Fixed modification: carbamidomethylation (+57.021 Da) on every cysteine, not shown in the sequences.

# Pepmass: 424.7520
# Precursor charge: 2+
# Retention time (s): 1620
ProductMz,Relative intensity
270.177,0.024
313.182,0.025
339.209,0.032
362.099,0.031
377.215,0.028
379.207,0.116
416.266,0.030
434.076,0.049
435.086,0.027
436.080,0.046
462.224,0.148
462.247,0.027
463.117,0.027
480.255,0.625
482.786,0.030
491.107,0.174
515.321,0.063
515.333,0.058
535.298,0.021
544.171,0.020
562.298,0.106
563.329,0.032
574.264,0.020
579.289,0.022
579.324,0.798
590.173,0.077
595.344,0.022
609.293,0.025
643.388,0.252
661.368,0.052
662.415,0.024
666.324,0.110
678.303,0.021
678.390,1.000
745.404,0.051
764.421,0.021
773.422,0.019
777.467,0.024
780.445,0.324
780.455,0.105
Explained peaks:
270.177 → b3
379.207 → y3
462.247 → y4-H2O
480.255 → y4
562.298 → y5-NH3
579.324 → y5
661.368 → y6-NH3
678.390 → y6
Shortlist:
* AVVVTGFR [high]
Precursor neutral mass: 847.489 Da

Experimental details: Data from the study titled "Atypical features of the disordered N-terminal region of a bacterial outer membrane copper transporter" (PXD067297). The sample under study is from Caulobacter vibrioides NA1000. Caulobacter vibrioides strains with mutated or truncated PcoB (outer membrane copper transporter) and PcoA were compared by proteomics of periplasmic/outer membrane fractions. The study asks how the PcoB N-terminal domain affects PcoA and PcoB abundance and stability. Conditions of this sample: strain: NA1000; medium: PYE. Protease for the digest: trypsin. Mass spectrometer used: timsTOF Pro.